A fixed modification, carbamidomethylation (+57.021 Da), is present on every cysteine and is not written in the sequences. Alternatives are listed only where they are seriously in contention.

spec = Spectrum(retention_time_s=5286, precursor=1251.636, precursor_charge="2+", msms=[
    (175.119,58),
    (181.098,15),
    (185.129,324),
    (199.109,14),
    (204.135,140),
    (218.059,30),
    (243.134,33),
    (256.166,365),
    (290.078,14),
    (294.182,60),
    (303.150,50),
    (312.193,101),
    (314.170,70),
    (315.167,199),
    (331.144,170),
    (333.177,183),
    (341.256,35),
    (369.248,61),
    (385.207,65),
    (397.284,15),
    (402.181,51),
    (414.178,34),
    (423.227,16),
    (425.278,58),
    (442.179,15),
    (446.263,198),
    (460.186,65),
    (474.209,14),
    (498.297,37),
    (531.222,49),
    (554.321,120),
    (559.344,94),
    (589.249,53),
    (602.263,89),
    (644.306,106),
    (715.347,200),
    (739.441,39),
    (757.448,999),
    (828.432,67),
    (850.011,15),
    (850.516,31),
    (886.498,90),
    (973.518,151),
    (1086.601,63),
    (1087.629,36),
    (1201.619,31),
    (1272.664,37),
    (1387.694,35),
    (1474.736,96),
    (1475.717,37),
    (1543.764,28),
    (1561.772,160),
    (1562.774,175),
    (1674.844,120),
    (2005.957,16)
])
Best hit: AIALECGILSSDADLSEPTLIEGK
Reliability: 0.99
Modified residues: only the fixed ones
Calculated mass: 2501.2571 Da
Intensity explained: 86%
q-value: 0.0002
Measured neutral mass: 2501.257 Da
Annotated peaks: {"y2": 204.14, "y3": 333.18, "y4": 446.26, "y5": 559.34, "y7": 757.45, "y8": 886.50, "y9": 973.52, "y10": 1086.60, "y11": 1201.62, "y12": 1272.66, "y13": 1387.69, "y14": 1474.74, "y15": 1561.77, "y16": 1674.84, "b2": 185.13, "b3": 256.17, "b4": 369.25, "b5": 498.30, "b7": 715.35, "b8": 828.43, "y3-H2O": 315.17, "y7-H2O": 739.44, "y15-H2O": 1543.76, "a4": 341.26, "int(PT-H2O)": 181.10, "int(PT)": 199.11, "int(CG)": 218.06, "int(LE)": 243.13, "int(PTL-H2O)": 294.18, "int(PTL)": 312.19, "int(ALE)": 314.17, "int(CGI)": 331.14, "int(PTLI)": 425.28, "int(LECG)": 460.19, "int(PTLIE)": 554.32, "y15+i": 1562.77}

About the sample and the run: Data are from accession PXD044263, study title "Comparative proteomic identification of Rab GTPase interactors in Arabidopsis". The analysed material came from Arabidopsis thaliana. Recorded for this sample: strain: Col-0; material: roots; treatment: naphthyl acetic acid; dose: 5 µM; time: 3 days after treatment (17 days growth); medium: 0.3x Murashige and Skoog, 1% sucrose, liquid; extract: anti-GFP co-immunoprecipitation of crosslinked microsomes. Protein digestion was performed with trypsin. Acquisition was done on Q Exactive.